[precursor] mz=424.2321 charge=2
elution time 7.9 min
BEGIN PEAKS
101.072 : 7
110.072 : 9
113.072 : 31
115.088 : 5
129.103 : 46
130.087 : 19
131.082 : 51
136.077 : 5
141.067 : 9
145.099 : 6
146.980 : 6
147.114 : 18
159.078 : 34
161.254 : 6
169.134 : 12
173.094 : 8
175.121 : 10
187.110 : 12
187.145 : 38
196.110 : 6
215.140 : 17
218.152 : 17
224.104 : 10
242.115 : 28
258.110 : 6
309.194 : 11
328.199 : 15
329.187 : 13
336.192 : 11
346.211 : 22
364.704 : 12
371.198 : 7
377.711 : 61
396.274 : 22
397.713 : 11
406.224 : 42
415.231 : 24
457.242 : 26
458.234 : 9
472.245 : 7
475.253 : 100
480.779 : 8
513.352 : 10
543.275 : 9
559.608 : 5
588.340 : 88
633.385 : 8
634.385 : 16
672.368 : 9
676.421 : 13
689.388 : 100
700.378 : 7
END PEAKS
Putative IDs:
1) GTTLEQAK	0.99
Mods: none; Calculated mass: 846.4447 Da; Cleavages seen: 6 of 7; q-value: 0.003; Stretches of unproven order: G1-T2
Peak labels: 147.11 = y1, 218.15 = y2, 346.21 = y3, 475.25 = y4, 588.34 = y5, 689.39 = y6, 159.08 = b2, 129.10 = y1-18, 130.09 = y1-17, 328.20 = y3-18, 329.19 = y3-17, 457.24 = y4-18, 458.23 = y4-17, 672.37 = y6-17, 336.19 = y6-18^2, 141.07 = b2-18, 242.12 = b3-18, 131.08 = a2, 415.23 = precursor-18^2, 187.15 = int TL-28, 215.14 = int TL, 258.11 = int EQ, 371.20 = int LEQ, 472.25 = int TLEQ, 101.07 = imm Q

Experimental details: The biological material was derived from Desulfofundulus sp. TPOSR. Recorded for this sample: strain: TPOSR (DSM 110707); genome: GCF_011393055.1; material: cells; treatment: methanol (20 mM) as electron donor; time: mid-exponential phase. The proteins were cleaved with trypsin. Peptides were fragmented with HCD and the spectra were recorded on Orbitrap Exploris 480.